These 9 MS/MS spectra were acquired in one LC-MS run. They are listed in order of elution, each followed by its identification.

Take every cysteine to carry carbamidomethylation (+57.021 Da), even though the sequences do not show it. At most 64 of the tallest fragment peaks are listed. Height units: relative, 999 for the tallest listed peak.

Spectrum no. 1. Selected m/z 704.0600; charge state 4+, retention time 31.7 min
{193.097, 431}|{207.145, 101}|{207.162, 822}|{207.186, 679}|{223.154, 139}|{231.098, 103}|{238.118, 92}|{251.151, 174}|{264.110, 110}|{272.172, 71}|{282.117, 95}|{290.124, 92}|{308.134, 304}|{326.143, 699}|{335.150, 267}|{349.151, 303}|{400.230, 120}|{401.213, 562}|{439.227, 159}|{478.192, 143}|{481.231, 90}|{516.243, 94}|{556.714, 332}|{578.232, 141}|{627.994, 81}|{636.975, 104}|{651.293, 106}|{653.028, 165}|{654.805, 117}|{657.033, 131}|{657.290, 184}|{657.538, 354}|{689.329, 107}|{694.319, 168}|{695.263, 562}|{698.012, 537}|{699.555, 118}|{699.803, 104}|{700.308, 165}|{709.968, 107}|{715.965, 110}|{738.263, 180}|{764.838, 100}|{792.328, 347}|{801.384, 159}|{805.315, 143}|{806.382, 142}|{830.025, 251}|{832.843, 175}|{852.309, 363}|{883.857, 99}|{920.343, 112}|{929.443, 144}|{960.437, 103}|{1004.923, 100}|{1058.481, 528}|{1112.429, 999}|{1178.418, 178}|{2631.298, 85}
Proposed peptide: STHLTEHQNTHTGEKPYNCNECR
Probability: 0.90
Other possibilities: none close
Formula: C113H173N39O42S2; Calculated monoisotopic mass: 2812.2042 Da
Explained peaks:
{193.097, 431} ?|{207.145, 101} ?|{207.162, 822} ?|{207.186, 679} ?|{223.154, 139} ?|{231.098, 103} ?|{238.118, 92} ?|{251.151, 174} ?|{264.110, 110} ?|{272.172, 71} ?|{282.117, 95} ?|{290.124, 92} ?|{308.134, 304} b3-H2O|{326.143, 699} b3|{335.150, 267} y2|{349.151, 303} ?|{400.230, 120} ?|{401.213, 562} ?|{439.227, 159} b4|{478.192, 143} ?|{481.231, 90} ?|{516.243, 94} ?|{556.714, 332} y8++|{578.232, 141} y4|{627.994, 81} ?|{636.975, 104} ?|{651.293, 106} ?|{653.028, 165} ?|{654.805, 117} ?|{657.033, 131} y21++++|{657.290, 184} y21++++ isotope|{657.538, 354} y21++++ 2nd isotope|{689.329, 107} ?|{694.319, 168} b12++|{695.263, 562} ?|{698.012, 537} ?|{699.555, 118} p-H2O++++|{699.803, 104} p-NH3++++|{700.308, 165} ?|{709.968, 107} ?|{715.965, 110} ?|{738.263, 180} y5|{764.838, 100} ?|{792.328, 347} y19+++|{801.384, 159} ?|{805.315, 143} ?|{806.382, 142} b7|{830.025, 251} y20+++|{832.843, 175} y13++|{852.309, 363} y6|{883.857, 99} ?|{920.343, 112} ?|{929.443, 144} ?|{960.437, 103} ?|{1004.923, 100} ?|{1058.481, 528} ?|{1112.429, 999} y8|{1178.418, 178} ?|{2631.298, 85} ?

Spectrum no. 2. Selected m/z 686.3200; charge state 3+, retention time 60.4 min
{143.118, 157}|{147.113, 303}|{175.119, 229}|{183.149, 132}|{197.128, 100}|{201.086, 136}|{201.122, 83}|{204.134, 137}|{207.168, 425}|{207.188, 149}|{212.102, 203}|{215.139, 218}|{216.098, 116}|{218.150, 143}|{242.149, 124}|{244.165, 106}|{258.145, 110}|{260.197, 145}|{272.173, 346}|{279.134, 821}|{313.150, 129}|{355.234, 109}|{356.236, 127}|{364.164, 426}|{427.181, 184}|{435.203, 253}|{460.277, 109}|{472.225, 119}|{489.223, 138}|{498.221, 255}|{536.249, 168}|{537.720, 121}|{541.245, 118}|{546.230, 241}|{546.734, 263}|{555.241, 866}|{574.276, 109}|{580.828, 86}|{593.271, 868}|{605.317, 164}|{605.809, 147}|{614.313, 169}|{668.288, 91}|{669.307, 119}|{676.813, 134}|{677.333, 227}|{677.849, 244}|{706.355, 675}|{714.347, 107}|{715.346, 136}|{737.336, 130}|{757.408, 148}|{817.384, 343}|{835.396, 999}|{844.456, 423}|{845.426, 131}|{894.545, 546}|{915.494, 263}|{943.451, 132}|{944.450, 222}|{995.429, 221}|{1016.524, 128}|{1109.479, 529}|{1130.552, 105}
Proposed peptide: (ac)-TGVHHYSGNNIELGTACGK
Probability: 0.99
Other possibilities: none close
Formula: C86H133N27O30S; Calculated monoisotopic mass: 2055.9432 Da
Explained peaks:
{143.118, 157} ?|{147.113, 303} y1|{175.119, 229} ?|{183.149, 132} ?|{197.128, 100} ?|{201.086, 136} b2|{201.122, 83} ?|{204.134, 137} y2|{207.168, 425} ?|{207.188, 149} ?|{212.102, 203} ?|{215.139, 218} ?|{216.098, 116} ?|{218.150, 143} ?|{242.149, 124} ?|{244.165, 106} ?|{258.145, 110} ?|{260.197, 145} ?|{272.173, 346} ?|{279.134, 821} ?|{313.150, 129} ?|{355.234, 109} ?|{356.236, 127} ?|{364.164, 426} y3|{427.181, 184} ?|{435.203, 253} y4|{460.277, 109} ?|{472.225, 119} ?|{489.223, 138} ?|{498.221, 255} b9++|{536.249, 168} y5|{537.720, 121} ?|{541.245, 118} ?|{546.230, 241} b10-H2O++|{546.734, 263} b10-NH3++|{555.241, 866} b10++|{574.276, 109} b5|{580.828, 86} ?|{593.271, 868} y6|{605.317, 164} ?|{605.809, 147} ?|{614.313, 169} ?|{668.288, 91} ?|{669.307, 119} ?|{676.813, 134} ?|{677.333, 227} ?|{677.849, 244} ?|{706.355, 675} y7|{714.347, 107} ?|{715.346, 136} ?|{737.336, 130} b6|{757.408, 148} ?|{817.384, 343} y8-H2O|{835.396, 999} y8|{844.456, 423} ?|{845.426, 131} ?|{894.545, 546} ?|{915.494, 263} ?|{943.451, 132} ?|{944.450, 222} ?|{995.429, 221} b9|{1016.524, 128} ?|{1109.479, 529} b10|{1130.552, 105} ?

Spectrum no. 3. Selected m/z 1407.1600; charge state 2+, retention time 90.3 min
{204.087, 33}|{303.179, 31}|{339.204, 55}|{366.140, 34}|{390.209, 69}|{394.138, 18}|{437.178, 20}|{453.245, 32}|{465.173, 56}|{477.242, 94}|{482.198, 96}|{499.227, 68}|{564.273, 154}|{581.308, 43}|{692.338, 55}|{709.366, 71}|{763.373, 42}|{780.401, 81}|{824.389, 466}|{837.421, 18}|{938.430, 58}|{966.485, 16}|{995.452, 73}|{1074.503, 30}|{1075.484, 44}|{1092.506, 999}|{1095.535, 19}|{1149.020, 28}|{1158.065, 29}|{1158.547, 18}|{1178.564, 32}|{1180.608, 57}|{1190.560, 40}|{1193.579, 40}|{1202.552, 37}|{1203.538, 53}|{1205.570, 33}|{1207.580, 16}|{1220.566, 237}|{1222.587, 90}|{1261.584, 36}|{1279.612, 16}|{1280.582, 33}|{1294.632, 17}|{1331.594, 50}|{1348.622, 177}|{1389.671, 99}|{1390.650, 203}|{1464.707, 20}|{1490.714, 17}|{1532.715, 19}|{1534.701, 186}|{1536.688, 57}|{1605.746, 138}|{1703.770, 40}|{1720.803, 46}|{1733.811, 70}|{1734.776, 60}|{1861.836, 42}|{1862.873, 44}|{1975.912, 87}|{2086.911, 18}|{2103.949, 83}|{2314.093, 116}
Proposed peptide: GNQGAAPIQNQQAWQQPGNPYSSSQR picked at isotope +1
Probability: 0.90
Other possibilities: none close
Formula: C118H178N40O41; Calculated monoisotopic mass: 2811.3073 Da
Explained peaks:
{204.087, 33} ?|{303.179, 31} y2|{339.204, 55} PIQ internal|{366.140, 34} ?|{390.209, 69} y3|{394.138, 18} ?|{437.178, 20} ?|{453.245, 32} PIQN internal|{465.173, 56} ?|{477.242, 94} y4|{482.198, 96} b6-NH3|{499.227, 68} b6|{564.273, 154} y5|{581.308, 43} ?|{692.338, 55} b8-NH3|{709.366, 71} b8|{763.373, 42} ?|{780.401, 81} ?|{824.389, 466} y7|{837.421, 18} b9|{938.430, 58} y8|{966.485, 16} ?|{995.452, 73} y9|{1074.503, 30} y10-H2O|{1075.484, 44} y10-NH3|{1092.506, 999} y10|{1095.535, 19} ?|{1149.020, 28} ?|{1158.065, 29} ?|{1158.547, 18} ?|{1178.564, 32} ?|{1180.608, 57} ?|{1190.560, 40} b12-NH3|{1193.579, 40} ?|{1202.552, 37} y11-H2O|{1203.538, 53} y11-NH3|{1205.570, 33} ?|{1207.580, 16} b12|{1220.566, 237} y11|{1222.587, 90} ?|{1261.584, 36} b13-NH3|{1279.612, 16} ?|{1280.582, 33} ?|{1294.632, 17} ?|{1331.594, 50} y12-NH3|{1348.622, 177} y12|{1389.671, 99} ?|{1390.650, 203} ?|{1464.707, 20} b14|{1490.714, 17} ?|{1532.715, 19} ?|{1534.701, 186} y13|{1536.688, 57} ?|{1605.746, 138} y14|{1703.770, 40} b16-NH3|{1720.803, 46} b16|{1733.811, 70} y15|{1734.776, 60} ?|{1861.836, 42} ?|{1862.873, 44} ?|{1975.912, 87} y17|{2086.911, 18} y18-NH3|{2103.949, 83} y18|{2314.093, 116} y20

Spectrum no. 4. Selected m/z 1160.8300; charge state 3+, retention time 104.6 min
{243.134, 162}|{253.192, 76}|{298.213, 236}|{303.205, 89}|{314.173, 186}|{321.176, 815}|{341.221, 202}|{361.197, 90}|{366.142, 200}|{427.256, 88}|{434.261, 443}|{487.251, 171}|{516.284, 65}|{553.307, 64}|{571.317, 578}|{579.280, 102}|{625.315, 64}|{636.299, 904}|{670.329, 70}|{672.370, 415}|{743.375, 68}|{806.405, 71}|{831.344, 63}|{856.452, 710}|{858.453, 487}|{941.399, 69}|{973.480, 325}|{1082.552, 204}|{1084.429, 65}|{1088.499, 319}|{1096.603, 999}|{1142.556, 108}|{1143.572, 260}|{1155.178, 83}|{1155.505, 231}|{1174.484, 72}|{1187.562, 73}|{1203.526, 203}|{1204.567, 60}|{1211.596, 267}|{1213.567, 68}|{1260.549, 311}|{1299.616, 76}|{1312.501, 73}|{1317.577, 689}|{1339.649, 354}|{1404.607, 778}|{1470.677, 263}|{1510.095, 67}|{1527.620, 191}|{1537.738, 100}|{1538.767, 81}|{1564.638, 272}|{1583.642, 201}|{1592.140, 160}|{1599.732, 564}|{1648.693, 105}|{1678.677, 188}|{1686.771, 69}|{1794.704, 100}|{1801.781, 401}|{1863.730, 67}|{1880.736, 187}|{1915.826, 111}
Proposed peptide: IALESEGRPEEQMESDNCSGGDDDWTHLSSK picked at isotope +1
Probability: 0.90
Other possibilities: none close
Formula: C140H215N41O59S2; Calculated monoisotopic mass: 3478.4525 Da
Explained peaks:
{243.134, 162} LE internal|{253.192, 76} ?|{298.213, 236} b3|{303.205, 89} ?|{314.173, 186} ALE internal|{321.176, 815} y3|{341.221, 202} ?|{361.197, 90} ?|{366.142, 200} ?|{427.256, 88} b4|{434.261, 443} y4|{487.251, 171} ?|{516.284, 65} ?|{553.307, 64} y5-H2O|{571.317, 578} y5|{579.280, 102} ?|{625.315, 64} b6-H2O|{636.299, 904} ?|{670.329, 70} b12++|{672.370, 415} y6|{743.375, 68} ?|{806.405, 71} ?|{831.344, 63} y15-NH3++|{856.452, 710} b8|{858.453, 487} y7|{941.399, 69} ?|{973.480, 325} y8|{1082.552, 204} b10|{1084.429, 65} ?|{1088.499, 319} y9|{1096.603, 999} ?|{1142.556, 108} ?|{1143.572, 260} ?|{1155.178, 83} ?|{1155.505, 231} ?|{1174.484, 72} ?|{1187.562, 73} ?|{1203.526, 203} y10|{1204.567, 60} ?|{1211.596, 267} b11|{1213.567, 68} ?|{1260.549, 311} y11|{1299.616, 76} ?|{1312.501, 73} y23++|{1317.577, 689} y12|{1339.649, 354} b12|{1404.607, 778} y13|{1470.677, 263} b13|{1510.095, 67} ?|{1527.620, 191} ?|{1537.738, 100} ?|{1538.767, 81} ?|{1564.638, 272} y14|{1583.642, 201} ?|{1592.140, 160} ?|{1599.732, 564} b14|{1648.693, 105} ?|{1678.677, 188} y15|{1686.771, 69} b15|{1794.704, 100} ?|{1801.781, 401} b16|{1863.730, 67} y17-NH3|{1880.736, 187} y17|{1915.826, 111} b17

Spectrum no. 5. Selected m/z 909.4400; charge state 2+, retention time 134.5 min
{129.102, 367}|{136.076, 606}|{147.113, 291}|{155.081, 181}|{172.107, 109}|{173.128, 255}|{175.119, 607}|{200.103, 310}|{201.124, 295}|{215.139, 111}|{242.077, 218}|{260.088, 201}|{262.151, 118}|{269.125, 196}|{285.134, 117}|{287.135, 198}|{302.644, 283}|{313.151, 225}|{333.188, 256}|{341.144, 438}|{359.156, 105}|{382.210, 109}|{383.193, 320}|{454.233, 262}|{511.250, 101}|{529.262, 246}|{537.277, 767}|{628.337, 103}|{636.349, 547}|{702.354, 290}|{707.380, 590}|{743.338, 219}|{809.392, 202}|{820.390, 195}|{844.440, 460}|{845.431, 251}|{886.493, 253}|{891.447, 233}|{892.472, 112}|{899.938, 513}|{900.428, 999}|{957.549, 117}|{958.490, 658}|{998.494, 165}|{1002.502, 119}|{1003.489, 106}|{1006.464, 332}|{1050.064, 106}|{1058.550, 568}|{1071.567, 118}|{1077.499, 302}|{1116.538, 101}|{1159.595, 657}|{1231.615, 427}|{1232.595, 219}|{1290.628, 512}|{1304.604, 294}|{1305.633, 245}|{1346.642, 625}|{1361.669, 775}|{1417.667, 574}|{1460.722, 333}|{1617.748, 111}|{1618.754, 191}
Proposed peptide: QASLADCLNHAVGFASR picked at isotope +1
Probability: 0.90
Other possibilities: none close
Formula: C76H121N25O25S; Calculated monoisotopic mass: 1815.8686 Da
Explained peaks:
{129.102, 367} ?|{136.076, 606} ?|{147.113, 291} ?|{155.081, 181} ?|{172.107, 109} a2|{173.128, 255} SL-CO internal|{175.119, 607} y1|{200.103, 310} b2|{201.124, 295} SL internal|{215.139, 111} ?|{242.077, 218} ?|{260.088, 201} ?|{262.151, 118} y2|{269.125, 196} b3-H2O|{285.134, 117} ?|{287.135, 198} b3|{302.644, 283} ?|{313.151, 225} ?|{333.188, 256} y3|{341.144, 438} ?|{359.156, 105} ?|{382.210, 109} b4-H2O|{383.193, 320} b4-NH3|{454.233, 262} b5-NH3|{511.250, 101} ?|{529.262, 246} ?|{537.277, 767} y5|{628.337, 103} ?|{636.349, 547} y6|{702.354, 290} ?|{707.380, 590} y7|{743.338, 219} ?|{809.392, 202} y15++|{820.390, 195} ?|{844.440, 460} y8|{845.431, 251} ?|{886.493, 253} ?|{891.447, 233} ?|{892.472, 112} ?|{899.938, 513} p-H2O++|{900.428, 999} p-NH3++|{957.549, 117} ?|{958.490, 658} y9|{998.494, 165} ?|{1002.502, 119} ?|{1003.489, 106} ?|{1006.464, 332} ?|{1050.064, 106} ?|{1058.550, 568} ?|{1071.567, 118} y10|{1077.499, 302} ?|{1116.538, 101} ?|{1159.595, 657} ?|{1231.615, 427} y11|{1232.595, 219} ?|{1290.628, 512} ?|{1304.604, 294} ?|{1305.633, 245} ?|{1346.642, 625} y12|{1361.669, 775} ?|{1417.667, 574} y13|{1460.722, 333} ?|{1617.748, 111} ?|{1618.754, 191} ?

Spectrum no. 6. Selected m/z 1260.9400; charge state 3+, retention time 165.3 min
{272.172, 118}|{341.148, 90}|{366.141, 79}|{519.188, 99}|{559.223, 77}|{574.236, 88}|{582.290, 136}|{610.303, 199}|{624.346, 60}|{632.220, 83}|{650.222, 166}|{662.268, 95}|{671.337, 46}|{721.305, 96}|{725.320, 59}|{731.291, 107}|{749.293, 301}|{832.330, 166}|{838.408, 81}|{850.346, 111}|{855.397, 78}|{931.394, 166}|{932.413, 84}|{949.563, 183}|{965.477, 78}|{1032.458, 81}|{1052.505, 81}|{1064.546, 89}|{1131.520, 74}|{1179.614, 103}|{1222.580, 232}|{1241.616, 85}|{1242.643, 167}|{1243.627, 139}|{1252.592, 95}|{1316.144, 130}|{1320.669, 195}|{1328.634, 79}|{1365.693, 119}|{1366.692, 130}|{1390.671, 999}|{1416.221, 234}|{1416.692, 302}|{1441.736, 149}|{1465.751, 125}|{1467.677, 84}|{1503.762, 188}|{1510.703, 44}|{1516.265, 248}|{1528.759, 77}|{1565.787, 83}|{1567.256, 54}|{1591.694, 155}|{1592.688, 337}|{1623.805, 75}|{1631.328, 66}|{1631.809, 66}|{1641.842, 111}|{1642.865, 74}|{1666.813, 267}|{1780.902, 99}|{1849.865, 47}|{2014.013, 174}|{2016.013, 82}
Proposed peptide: SPSSCMVTVTVTATSEQPHIYIPAPASELDSSSTTK picked at isotope +1
Probability: 0.90
Other possibilities: none close
Formula: C160H259N41O60S2; Calculated monoisotopic mass: 3778.7917 Da
Explained peaks:
{272.172, 118} ?|{341.148, 90} b4-H2O|{366.141, 79} ?|{519.188, 99} b5|{559.223, 77} ?|{574.236, 88} ?|{582.290, 136} ?|{610.303, 199} y6|{624.346, 60} ?|{632.220, 83} b6-H2O|{650.222, 166} b6|{662.268, 95} PSSCMV internal|{671.337, 46} ?|{721.305, 96} a7|{725.320, 59} y7|{731.291, 107} b7-H2O|{749.293, 301} b7|{832.330, 166} b8-H2O|{838.408, 81} y8|{850.346, 111} b8|{855.397, 78} ?|{931.394, 166} b9-H2O|{932.413, 84} ?|{949.563, 183} ?|{965.477, 78} ?|{1032.458, 81} b10-H2O|{1052.505, 81} ?|{1064.546, 89} ?|{1131.520, 74} b11-H2O|{1179.614, 103} ?|{1222.580, 232} y12|{1241.616, 85} ?|{1242.643, 167} ?|{1243.627, 139} ?|{1252.592, 95} ?|{1316.144, 130} y25++|{1320.669, 195} ?|{1328.634, 79} ?|{1365.693, 119} y26++|{1366.692, 130} ?|{1390.671, 999} y14|{1416.221, 234} y27++|{1416.692, 302} ?|{1441.736, 149} ?|{1465.751, 125} y28++|{1467.677, 84} ?|{1503.762, 188} y15|{1510.703, 44} ?|{1516.265, 248} y29++|{1528.759, 77} ?|{1565.787, 83} y30++|{1567.256, 54} ?|{1591.694, 155} ?|{1592.688, 337} ?|{1623.805, 75} ?|{1631.328, 66} y31++|{1631.809, 66} ?|{1641.842, 111} ?|{1642.865, 74} ?|{1666.813, 267} y16|{1780.902, 99} ?|{1849.865, 47} ?|{2014.013, 174} y19|{2016.013, 82} ?

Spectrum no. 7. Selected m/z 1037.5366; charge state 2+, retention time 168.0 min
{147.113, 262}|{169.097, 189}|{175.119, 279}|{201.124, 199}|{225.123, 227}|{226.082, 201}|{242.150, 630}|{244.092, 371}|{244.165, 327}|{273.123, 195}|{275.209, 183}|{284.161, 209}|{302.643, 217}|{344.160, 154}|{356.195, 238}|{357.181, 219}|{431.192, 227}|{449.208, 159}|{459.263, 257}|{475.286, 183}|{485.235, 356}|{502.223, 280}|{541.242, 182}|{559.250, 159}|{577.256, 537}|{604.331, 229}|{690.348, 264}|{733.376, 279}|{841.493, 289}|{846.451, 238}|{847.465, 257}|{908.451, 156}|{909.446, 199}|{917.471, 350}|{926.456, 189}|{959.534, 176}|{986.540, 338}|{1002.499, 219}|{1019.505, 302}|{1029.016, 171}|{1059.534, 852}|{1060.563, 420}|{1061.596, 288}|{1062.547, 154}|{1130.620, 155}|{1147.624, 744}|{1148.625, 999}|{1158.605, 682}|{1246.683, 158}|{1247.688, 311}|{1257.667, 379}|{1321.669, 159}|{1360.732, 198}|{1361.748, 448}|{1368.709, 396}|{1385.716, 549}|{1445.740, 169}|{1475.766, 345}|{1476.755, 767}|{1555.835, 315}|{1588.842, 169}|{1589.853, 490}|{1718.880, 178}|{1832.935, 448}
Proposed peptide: LQNELDNVSTLLEEAEKK picked at isotope +1
Probability: 0.90
Other possibilities: none close
Formula: C88H149N23O34; Calculated monoisotopic mass: 2072.0637 Da
Explained peaks:
{147.113, 262} y1|{169.097, 189} ?|{175.119, 279} ?|{201.124, 199} ?|{225.123, 227} b2-NH3|{226.082, 201} ?|{242.150, 630} b2|{244.092, 371} ?|{244.165, 327} ?|{273.123, 195} ?|{275.209, 183} y2|{284.161, 209} ?|{302.643, 217} ?|{344.160, 154} ?|{356.195, 238} b3|{357.181, 219} ?|{431.192, 227} ?|{449.208, 159} ?|{459.263, 257} ?|{475.286, 183} y4|{485.235, 356} b4|{502.223, 280} ?|{541.242, 182} ?|{559.250, 159} ?|{577.256, 537} ?|{604.331, 229} y5|{690.348, 264} ?|{733.376, 279} y6|{841.493, 289} ?|{846.451, 238} y7|{847.465, 257} ?|{908.451, 156} b8-H2O|{909.446, 199} b8-NH3|{917.471, 350} ?|{926.456, 189} b8|{959.534, 176} y8|{986.540, 338} ?|{1002.499, 219} ?|{1019.505, 302} ?|{1029.016, 171} ?|{1059.534, 852} ?|{1060.563, 420} ?|{1061.596, 288} ?|{1062.547, 154} ?|{1130.620, 155} ?|{1147.624, 744} y10|{1148.625, 999} y10 isotope|{1158.605, 682} ?|{1246.683, 158} y11|{1247.688, 311} y11 isotope|{1257.667, 379} ?|{1321.669, 159} ?|{1360.732, 198} y12|{1361.748, 448} ?|{1368.709, 396} ?|{1385.716, 549} ?|{1445.740, 169} ?|{1475.766, 345} y13|{1476.755, 767} ?|{1555.835, 315} ?|{1588.842, 169} y14|{1589.853, 490} y14 isotope|{1718.880, 178} ?|{1832.935, 448} ?

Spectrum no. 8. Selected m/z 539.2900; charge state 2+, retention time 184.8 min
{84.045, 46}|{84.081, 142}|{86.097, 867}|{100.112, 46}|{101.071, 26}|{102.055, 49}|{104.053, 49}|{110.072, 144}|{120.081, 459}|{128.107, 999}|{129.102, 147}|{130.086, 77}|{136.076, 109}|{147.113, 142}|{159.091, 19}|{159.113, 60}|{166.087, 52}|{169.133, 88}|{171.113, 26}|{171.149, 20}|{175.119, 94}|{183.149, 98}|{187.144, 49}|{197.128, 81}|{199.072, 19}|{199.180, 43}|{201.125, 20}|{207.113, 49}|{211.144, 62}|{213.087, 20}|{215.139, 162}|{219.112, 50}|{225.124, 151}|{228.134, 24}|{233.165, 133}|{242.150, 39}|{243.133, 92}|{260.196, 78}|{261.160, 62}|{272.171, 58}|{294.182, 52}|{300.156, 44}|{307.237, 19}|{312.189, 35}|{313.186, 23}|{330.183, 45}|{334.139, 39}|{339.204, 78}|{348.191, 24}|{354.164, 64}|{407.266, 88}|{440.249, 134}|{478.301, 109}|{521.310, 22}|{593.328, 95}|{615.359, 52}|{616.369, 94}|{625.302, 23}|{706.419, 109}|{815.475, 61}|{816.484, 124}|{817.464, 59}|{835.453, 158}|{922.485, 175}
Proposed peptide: (ac)-ISELDAFLK
Probability: 0.90
Other possibilities: none close
Formula: C50H80N10O16; Calculated monoisotopic mass: 1076.5754 Da
Explained peaks:
{84.045, 46} E-H2O immonium|{84.081, 142} K-NH3 immonium|{86.097, 867} L/I immonium|{100.112, 46} ?|{101.071, 26} ?|{102.055, 49} E immonium|{104.053, 49} ?|{110.072, 144} ?|{120.081, 459} F immonium|{128.107, 999} a1|{129.102, 147} y1-H2O|{130.086, 77} y1-NH3|{136.076, 109} ?|{147.113, 142} y1|{159.091, 19} ?|{159.113, 60} ?|{166.087, 52} ?|{169.133, 88} ?|{171.113, 26} ?|{171.149, 20} ?|{175.119, 94} ?|{183.149, 98} ?|{187.144, 49} ?|{197.128, 81} ?|{199.072, 19} ?|{199.180, 43} ?|{201.125, 20} ?|{207.113, 49} ?|{211.144, 62} ?|{213.087, 20} ?|{215.139, 162} a2|{219.112, 50} AF internal|{225.124, 151} b2-H2O|{228.134, 24} ?|{233.165, 133} FL-CO internal|{242.150, 39} ?|{243.133, 92} b2|{260.196, 78} y2|{261.160, 62} FL internal|{272.171, 58} ?|{294.182, 52} ?|{300.156, 44} LDA internal|{307.237, 19} ?|{312.189, 35} ?|{313.186, 23} ?|{330.183, 45} ?|{334.139, 39} DAF internal|{339.204, 78} ?|{348.191, 24} ?|{354.164, 64} b3-H2O|{407.266, 88} y3|{440.249, 134} ?|{478.301, 109} y4|{521.310, 22} ?|{593.328, 95} y5|{615.359, 52} ?|{616.369, 94} ?|{625.302, 23} ?|{706.419, 109} ?|{815.475, 61} ?|{816.484, 124} ?|{817.464, 59} ?|{835.453, 158} y7|{922.485, 175} y8

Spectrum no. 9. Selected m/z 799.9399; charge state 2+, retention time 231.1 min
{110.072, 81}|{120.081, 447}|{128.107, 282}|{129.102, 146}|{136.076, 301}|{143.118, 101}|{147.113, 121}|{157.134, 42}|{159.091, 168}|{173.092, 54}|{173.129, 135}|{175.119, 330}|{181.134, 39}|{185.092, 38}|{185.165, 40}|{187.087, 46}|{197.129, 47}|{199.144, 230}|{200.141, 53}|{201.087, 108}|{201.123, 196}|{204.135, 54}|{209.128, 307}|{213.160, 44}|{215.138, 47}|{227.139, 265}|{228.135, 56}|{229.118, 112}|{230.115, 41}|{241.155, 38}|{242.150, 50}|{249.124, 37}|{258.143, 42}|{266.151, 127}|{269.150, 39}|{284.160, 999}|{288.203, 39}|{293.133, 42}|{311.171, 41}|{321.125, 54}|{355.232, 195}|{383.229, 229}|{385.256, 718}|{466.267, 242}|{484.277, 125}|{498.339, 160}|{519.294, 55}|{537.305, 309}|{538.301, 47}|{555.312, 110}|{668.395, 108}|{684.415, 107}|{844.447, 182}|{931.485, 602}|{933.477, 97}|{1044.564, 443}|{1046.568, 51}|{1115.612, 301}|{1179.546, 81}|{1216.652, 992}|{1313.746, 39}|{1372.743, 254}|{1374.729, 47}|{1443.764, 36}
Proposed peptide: (ac)-LAGVTALSCWLPLR
Probability: 0.99
Other possibilities: none close
Formula: C73H119N19O19S; Calculated monoisotopic mass: 1597.8650 Da
Explained peaks:
{110.072, 81} ?|{120.081, 447} ?|{128.107, 282} a1|{129.102, 146} ?|{136.076, 301} ?|{143.118, 101} ?|{147.113, 121} ?|{157.134, 42} ?|{159.091, 168} W immonium|{173.092, 54} TA internal|{173.129, 135} VT-CO internal|{175.119, 330} y1|{181.134, 39} ?|{185.092, 38} ?|{185.165, 40} ?|{187.087, 46} ?|{197.129, 47} ?|{199.144, 230} a2|{200.141, 53} ?|{201.087, 108} ?|{201.123, 196} VT internal|{204.135, 54} ?|{209.128, 307} b2-H2O|{213.160, 44} ?|{215.138, 47} ?|{227.139, 265} b2|{228.135, 56} AGV internal|{229.118, 112} ?|{230.115, 41} ?|{241.155, 38} ?|{242.150, 50} ?|{249.124, 37} ?|{258.143, 42} GVT internal|{266.151, 127} b3-H2O|{269.150, 39} ?|{284.160, 999} b3|{288.203, 39} y2|{293.133, 42} ?|{311.171, 41} ?|{321.125, 54} ?|{355.232, 195} a4|{383.229, 229} b4|{385.256, 718} y3|{466.267, 242} b5-H2O|{484.277, 125} b5|{498.339, 160} y4|{519.294, 55} ?|{537.305, 309} b6-H2O|{538.301, 47} ?|{555.312, 110} b6|{668.395, 108} b7|{684.415, 107} y5|{844.447, 182} y6|{931.485, 602} y7|{933.477, 97} ?|{1044.564, 443} y8|{1046.568, 51} ?|{1115.612, 301} y9|{1179.546, 81} ?|{1216.652, 992} y10|{1313.746, 39} ?|{1372.743, 254} y12|{1374.729, 47} ?|{1443.764, 36} y13

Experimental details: Sample from Homo sapiens. Enzymatic digestion was performed using trypsin. Spectra were acquired by HCD fragmentation.